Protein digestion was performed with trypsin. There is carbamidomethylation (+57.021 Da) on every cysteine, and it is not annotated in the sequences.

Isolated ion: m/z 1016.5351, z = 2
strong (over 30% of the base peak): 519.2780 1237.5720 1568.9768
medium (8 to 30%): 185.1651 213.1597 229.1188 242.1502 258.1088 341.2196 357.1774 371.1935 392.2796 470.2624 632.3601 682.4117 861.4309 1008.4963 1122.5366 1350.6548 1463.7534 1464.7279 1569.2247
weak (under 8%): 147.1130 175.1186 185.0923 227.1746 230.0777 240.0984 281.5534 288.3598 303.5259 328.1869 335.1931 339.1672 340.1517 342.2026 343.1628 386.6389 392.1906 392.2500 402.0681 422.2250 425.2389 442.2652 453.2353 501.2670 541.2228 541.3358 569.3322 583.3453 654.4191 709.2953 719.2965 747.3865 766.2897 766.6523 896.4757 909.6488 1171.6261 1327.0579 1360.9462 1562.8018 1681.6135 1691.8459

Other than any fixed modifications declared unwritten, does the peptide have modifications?
No reportable modification.

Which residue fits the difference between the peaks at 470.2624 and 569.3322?
The step is 99.0698; valine (V) has residue mass 99.0684 and matches it.

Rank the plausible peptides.
VLQEVLLDNFNDLPSSTK (confident, 99%)

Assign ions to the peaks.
{"y1": 147.1130, "internal PS": 185.0923, "a2": 185.1651, "b2": 213.1597, "internal LL": 227.1746, "internal EV": 229.1188, "internal DN": 230.0777, "internal QE-H2O": 240.0984, "internal LQ": 242.1502, "internal QE": 258.1088, "y3": 335.1931, "internal QEV-H2O": 339.1672, "b3": 341.2196, "internal EVL": 342.2026, "internal LDN": 343.1628, "internal QEV": 357.1774, "internal LQE": 371.1935, "y4": 422.2250, "a4": 442.2652, "b4-NH3": 453.2353, "b4": 470.2624, "y5-H2O": 501.2670, "y5": 519.2780, "a5": 541.3358, "b5": 569.3322, "y6": 632.3601, "a6": 654.4191, "b6": 682.4117, "y7": 747.3865, "y8": 861.4309, "y9": 1008.4963, "y10": 1122.5366, "b10": 1171.6261, "y11": 1237.5720, "y12": 1350.6548, "y13": 1463.7534, "y14": 1562.8018, "y15": 1691.8459}